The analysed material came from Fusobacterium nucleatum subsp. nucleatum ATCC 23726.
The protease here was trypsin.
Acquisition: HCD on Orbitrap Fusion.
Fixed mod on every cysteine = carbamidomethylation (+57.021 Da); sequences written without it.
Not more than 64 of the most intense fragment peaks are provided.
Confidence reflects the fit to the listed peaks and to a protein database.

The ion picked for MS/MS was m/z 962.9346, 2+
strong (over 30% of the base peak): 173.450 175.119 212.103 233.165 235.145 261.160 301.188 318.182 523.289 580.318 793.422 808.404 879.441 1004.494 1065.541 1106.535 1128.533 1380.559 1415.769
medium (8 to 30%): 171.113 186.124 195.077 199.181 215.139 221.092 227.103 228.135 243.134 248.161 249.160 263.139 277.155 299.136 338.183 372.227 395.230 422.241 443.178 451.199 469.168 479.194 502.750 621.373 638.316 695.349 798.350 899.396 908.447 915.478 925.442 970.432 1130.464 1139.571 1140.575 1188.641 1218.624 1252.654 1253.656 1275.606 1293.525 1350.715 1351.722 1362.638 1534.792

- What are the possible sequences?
  FLGAGVSYCATCDGAFTK, near certain

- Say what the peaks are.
  228.135 (AGV internal) | 233.165 (a2+) | 248.161 (y2+) | 261.160 (b2+) | 318.182 (b3+) | 395.230 (y3+) | 523.289 (y5+) | 638.316 (y6+) | 798.350 (y7+) | 899.396 (y8+) | 970.432 (y9+) | 1130.464 (y10+) | 1293.525 (y11+) | 1380.559 (y12+)

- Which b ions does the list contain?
  b2 and b3.